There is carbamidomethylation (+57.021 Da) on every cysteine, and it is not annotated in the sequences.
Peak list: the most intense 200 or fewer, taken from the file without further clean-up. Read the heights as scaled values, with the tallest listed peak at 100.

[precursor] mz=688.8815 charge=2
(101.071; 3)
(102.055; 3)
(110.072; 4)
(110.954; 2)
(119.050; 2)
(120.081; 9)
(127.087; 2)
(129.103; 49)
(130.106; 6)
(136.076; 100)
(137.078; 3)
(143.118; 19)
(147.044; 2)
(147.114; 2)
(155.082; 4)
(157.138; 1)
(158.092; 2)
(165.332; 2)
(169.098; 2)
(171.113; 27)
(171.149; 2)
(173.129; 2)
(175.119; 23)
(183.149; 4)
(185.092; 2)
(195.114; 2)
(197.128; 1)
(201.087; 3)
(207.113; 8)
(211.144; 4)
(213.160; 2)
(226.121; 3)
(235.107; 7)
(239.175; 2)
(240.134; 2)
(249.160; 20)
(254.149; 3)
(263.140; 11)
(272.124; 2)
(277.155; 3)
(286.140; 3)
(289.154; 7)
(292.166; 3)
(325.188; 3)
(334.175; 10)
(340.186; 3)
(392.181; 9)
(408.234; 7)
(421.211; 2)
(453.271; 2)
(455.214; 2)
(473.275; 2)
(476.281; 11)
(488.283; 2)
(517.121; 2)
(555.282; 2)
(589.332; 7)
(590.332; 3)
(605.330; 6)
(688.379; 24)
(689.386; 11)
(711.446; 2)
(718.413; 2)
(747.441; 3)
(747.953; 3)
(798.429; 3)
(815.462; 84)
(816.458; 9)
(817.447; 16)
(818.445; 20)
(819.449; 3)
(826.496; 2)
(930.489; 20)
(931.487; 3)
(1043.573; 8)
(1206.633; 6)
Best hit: VAYLDPLELSTR
Reliability: 99%
PTMs: none
Theoretical neutral mass: 1375.7347 Da
Backbone bonds with an ion: 8 of 11
From protein: Ig-like domain-containing protein (BCAM, A0ABI7Y6U1)
Residues: 351-362
Protein's organism: Felis catus
Observed mass: 1375.748 Da
Order not fixed by the main ion series: V1-A2, L9-T11
Ions assigned:
- 102.055: imm E
- 136.076: imm Y
- 137.078: imm Y 13C
- 143.118: a2+
- 158.092: y1-NH3+
- 171.113: b2+
- 175.119: y1+
- 183.149: internal PL-CO
- 207.113: internal AY-CO
- 211.144: internal PL
- 235.107: internal AY
- 249.160: internal YL-CO
- 277.155: internal YL
- 334.175: b3+
- 340.186: internal PLE
- 392.181: internal YLD
- 408.234: y7++
- 453.271: internal PLEL
- 455.214: internal DPLE
- 476.281: y4+
- 605.330: y5+
- 718.413: y6+
- 798.429: y7-NH3+
- 815.462: y7+
- 930.489: y8+
- 931.487: y8+ 13C
- 1043.573: y9+
- 1206.633: y10+

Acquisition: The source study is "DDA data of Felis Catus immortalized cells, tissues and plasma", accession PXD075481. Organism of origin: Felis catus. Tissue homogenized in 8 M urea, reduced (TCEP), alkylated (iodoacetamide), trypsin digested, C18 cleaned; nanoLC DDA on Q Exactive HF, mostly 4 h gradients, three replicate runs per tissue. Sample conditions: material: brain tissue; health: healthy. Proteins were proteolysed with trypsin. Recorded with HCD fragmentation (instrument: Q Exactive HF).